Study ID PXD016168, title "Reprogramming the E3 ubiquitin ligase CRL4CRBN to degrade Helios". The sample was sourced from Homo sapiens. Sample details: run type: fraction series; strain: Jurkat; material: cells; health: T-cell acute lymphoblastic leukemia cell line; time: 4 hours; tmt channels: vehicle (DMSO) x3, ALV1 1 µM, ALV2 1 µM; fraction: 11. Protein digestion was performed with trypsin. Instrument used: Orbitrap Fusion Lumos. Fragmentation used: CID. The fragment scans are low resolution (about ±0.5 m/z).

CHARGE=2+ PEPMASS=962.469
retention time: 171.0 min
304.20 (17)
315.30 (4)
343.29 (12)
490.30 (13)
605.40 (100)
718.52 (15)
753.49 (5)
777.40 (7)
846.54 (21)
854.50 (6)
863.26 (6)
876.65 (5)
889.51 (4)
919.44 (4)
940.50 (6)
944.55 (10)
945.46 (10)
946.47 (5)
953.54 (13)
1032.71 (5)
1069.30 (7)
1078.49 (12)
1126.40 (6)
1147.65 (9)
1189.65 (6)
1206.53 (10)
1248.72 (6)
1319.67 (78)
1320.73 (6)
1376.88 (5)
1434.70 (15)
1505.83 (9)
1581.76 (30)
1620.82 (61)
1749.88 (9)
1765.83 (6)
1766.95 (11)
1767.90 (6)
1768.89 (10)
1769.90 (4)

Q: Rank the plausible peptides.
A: {"(tmt)-IFDLQDWTQEDER": 0.99}

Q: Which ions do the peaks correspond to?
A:
304.20,y2
777.40,y6
1078.49,y8
1206.53,y9
1319.67,y10
1434.70,y11
1581.76,y12
343.29,b1
490.30,b2
605.40,b3
718.52,b4
846.54,b5
1147.65,b7
1248.72,b8
1376.88,b9
1505.83,b10
1620.82,b11
1749.88,b12
1189.65,y9-NH3
944.55,b6-NH3
315.30,a1
953.54,precursor-H2O(2+)
1320.73,y10 iso1